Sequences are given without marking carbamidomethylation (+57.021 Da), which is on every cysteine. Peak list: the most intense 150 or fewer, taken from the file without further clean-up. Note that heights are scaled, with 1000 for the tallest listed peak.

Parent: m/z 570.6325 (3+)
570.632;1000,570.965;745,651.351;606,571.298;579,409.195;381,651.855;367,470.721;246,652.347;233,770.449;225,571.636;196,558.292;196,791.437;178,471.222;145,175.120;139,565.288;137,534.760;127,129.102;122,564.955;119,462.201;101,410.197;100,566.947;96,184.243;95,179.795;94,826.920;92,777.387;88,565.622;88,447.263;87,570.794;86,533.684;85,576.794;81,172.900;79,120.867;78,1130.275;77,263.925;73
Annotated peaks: 175.120 = y1, 558.292 = y5, 770.449 = y7, 651.351 = y11^2+, 777.387 = y13^2+, 409.195 = b3, 470.721 = b7^2+, 576.794 = b9^2+, 462.201 = b7-17^2+, 564.955 = precursor-17^3+, 570.632 = precursor^3+, 410.197 = b3 13C, 471.222 = b7^2+ 13C, 565.288 = precursor-17^3+ 13C, 565.622 = precursor-17^3+ 13C2, 570.965 = precursor^3+ 13C, 571.298 = precursor^3+ 13C2, 571.636 = precursor^3+ 13C3, 651.855 = y11^2+ 13C
Sequence: RHDYRPDVIPAQSR
Assignment confidence: 90%
Modified residues: none; Formula: C73H116N26O22; Mass error: -0.0 ppm; Intensity explained: 78%; Bonds covered: 5 of 13; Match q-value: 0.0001; Protein: Oleate hydratase (ASPBRDRAFT_133809, A0A1L9U9A2); Residues: 467-480; Taxon: Aspergillus brasiliensis; Neutral mass: 1708.876 Da

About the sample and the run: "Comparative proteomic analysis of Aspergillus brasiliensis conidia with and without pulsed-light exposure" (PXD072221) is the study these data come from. The sample was obtained from Aspergillus brasiliensis CBS 101740. Sample details: strain: CBS 101740; material: conidia; treatment: pulsed light; dose: 1.24 J/cm2. Cleavage enzyme: trypsin. Run on Q Exactive HF.